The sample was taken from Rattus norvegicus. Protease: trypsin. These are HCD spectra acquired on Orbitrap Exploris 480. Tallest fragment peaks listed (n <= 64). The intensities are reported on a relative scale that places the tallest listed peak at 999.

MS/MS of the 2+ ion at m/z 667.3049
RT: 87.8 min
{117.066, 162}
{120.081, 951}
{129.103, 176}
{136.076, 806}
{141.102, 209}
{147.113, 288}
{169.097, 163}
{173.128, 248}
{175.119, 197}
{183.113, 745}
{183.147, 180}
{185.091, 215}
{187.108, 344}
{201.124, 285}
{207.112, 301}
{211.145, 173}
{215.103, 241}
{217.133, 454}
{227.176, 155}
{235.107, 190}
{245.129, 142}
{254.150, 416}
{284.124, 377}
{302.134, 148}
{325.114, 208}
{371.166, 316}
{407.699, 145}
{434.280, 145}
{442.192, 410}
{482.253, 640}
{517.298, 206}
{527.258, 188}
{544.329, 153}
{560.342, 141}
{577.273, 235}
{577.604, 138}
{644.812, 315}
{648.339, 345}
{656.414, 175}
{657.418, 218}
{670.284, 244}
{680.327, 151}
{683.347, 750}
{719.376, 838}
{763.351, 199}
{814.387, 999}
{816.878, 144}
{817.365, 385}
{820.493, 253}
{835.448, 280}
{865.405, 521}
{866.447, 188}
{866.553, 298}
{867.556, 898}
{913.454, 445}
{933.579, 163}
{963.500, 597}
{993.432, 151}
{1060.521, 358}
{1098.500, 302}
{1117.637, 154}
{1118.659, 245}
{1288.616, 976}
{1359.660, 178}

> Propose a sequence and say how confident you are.
  (pyro)-QDGSPFAMEQIK, 0.90

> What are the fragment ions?
- y1, 147.113
- y4, 517.298
- y5, 648.339
- y6, 719.376
- y7, 866.447
- y8, 963.500
- y8^2, 482.253
- y1-H2O, 129.103
- imm(F), 120.081

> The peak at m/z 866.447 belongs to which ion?
The identity of the m/z 866.447 peak is y7: the last 7 residues (FAMEQIK), charge 1+.

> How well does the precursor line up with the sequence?
The calculated m/z equals 667.3083; accordingly, the error equals -5.1 ppm.

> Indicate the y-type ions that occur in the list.
y1, y4, y5, y6, y7 and y8.

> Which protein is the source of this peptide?
3-hydroxyisobutyryl-CoA hydrolase, mitochondrial (Hibch, Q5XIE6), residues 285 to 296.